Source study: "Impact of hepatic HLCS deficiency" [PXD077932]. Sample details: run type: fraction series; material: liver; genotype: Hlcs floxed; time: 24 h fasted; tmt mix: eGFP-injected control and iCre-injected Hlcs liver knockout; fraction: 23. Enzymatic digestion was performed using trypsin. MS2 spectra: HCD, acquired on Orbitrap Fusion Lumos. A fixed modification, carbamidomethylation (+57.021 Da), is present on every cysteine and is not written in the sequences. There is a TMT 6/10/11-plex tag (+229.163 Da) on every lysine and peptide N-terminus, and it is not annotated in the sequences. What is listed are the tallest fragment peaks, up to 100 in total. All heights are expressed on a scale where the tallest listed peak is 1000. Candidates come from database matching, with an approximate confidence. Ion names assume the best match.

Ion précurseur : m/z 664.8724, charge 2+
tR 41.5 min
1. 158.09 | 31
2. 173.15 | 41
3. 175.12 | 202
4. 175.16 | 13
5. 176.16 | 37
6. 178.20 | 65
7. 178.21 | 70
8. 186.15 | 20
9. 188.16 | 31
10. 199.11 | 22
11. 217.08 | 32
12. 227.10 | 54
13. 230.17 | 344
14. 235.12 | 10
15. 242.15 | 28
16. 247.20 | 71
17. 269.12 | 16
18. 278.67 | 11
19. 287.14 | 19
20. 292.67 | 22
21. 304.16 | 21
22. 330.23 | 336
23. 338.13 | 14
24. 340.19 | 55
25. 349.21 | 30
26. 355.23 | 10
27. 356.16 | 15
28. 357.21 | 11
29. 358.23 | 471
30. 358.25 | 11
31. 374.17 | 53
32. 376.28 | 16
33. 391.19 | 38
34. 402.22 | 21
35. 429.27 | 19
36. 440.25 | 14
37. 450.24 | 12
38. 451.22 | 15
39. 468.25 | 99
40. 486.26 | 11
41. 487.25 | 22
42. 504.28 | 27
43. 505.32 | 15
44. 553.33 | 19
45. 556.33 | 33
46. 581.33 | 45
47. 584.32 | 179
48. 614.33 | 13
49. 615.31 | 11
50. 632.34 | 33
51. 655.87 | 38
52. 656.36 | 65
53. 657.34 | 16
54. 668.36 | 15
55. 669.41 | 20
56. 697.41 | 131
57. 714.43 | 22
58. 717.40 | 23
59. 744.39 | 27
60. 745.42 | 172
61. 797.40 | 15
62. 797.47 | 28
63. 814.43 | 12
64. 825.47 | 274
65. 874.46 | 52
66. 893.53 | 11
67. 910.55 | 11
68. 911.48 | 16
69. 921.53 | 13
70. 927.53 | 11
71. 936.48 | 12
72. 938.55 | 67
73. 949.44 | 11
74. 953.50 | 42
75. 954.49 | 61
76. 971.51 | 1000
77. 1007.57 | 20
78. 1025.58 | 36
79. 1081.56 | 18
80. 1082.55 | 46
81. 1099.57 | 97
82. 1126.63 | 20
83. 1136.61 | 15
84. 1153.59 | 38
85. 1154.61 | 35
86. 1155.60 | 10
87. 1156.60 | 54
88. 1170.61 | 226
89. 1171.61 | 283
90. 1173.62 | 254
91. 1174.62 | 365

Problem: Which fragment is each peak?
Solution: 158.09 = y1-NH3, 175.12 = y1, 199.11 = int. PE-CO, 217.08 = int. SE, 227.10 = int. PE, 230.17 = intact tag, 242.15 = int. LQ, 287.14 = y2-NH3, 304.16 = y2, 330.23 = a1, 340.19 = int. PEL, 355.23 = int. LQI, 358.23 = b1, 374.17 = y3-NH3, 391.19 = y3, 468.25 = int. PELQ, 486.26 = y8^2+, 487.25 = y4-NH3, 504.28 = y4, 556.33 = a3, 581.33 = int. PELQI, 584.32 = b3, 614.33 = y5-H2O, 615.31 = y5-NH3, 632.34 = y5, 655.87 = precursor-H2O^2+, 656.36 = precursor-NH3^2+, 668.36 = int. PELQIS, 669.41 = a4, 697.41 = b4, 745.42 = y6, 797.47 = a5, 825.47 = b5, 874.46 = y7, 910.55 = a6, 921.53 = b6-NH3, 938.55 = b6, 953.50 = y8-H2O, 954.49 = y8-NH3, 971.51 = y8, 1007.57 = b7-H2O, 1025.58 = b7, 1136.61 = b8-H2O

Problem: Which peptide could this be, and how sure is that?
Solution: QPELQISER, probability 99%